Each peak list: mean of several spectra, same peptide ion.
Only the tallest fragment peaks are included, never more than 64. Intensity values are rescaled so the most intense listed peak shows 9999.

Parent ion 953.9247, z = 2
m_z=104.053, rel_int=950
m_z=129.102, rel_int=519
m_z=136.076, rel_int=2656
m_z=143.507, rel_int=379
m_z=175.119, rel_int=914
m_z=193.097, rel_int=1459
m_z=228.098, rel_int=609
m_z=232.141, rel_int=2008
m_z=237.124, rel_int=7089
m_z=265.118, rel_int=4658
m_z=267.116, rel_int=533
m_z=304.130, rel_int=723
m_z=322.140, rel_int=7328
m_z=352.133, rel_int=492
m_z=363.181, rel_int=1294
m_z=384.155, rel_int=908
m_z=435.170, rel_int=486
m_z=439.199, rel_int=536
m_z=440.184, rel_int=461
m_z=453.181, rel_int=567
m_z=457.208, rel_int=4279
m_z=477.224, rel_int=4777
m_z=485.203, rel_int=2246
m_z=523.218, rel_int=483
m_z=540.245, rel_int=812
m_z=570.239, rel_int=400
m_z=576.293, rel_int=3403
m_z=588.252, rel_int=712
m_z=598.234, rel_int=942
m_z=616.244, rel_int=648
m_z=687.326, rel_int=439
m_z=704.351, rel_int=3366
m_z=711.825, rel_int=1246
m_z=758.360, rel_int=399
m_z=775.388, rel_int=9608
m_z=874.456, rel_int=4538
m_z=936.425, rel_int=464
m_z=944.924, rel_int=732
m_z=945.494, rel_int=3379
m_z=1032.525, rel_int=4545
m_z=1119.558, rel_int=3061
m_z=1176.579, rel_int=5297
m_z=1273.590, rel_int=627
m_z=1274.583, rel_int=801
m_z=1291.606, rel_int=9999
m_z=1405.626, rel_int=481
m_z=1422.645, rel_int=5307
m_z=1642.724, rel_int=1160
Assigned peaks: 1291.606: y(13); 775.388: y(7); 322.140: b(3); 237.124: a(2); 1422.645: y(14); 1176.579: y(12); 477.224: y(4); 265.118: b(2); 1032.525: y(10); 874.456: y(8); 457.208: a(4); 576.293: y(5); 945.494: y(9); 704.351: y(6); 1119.558: y(11); 136.076: imm Y; 485.203: b(4); 232.141: y(2); 363.181: y(3); 711.825: y(14)^2+; 1642.724: y(16); 104.053: imm M; 598.234: b(5)-H2O; 175.119: y(1); 384.155: internal YGY; 1274.583: y(13)-NH3; 944.924: prec-H2O^2+; 304.130: b(3)-H2O; 588.252: a(5); 616.244: b(5); 1273.590: y(13)-H2O; 352.133: internal GYM; 1405.626: y(14)-NH3; 687.326: y(6)-NH3; 758.360: y(7)-NH3
Possible peptides:
#1 TYGYMN[+0.9840]GSSAVAQVNMGR [99%]
Calculated mass: 1905.8349 Da

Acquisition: Material from Escherichia coli was analysed. The technique used to fragment the peptides was HCD.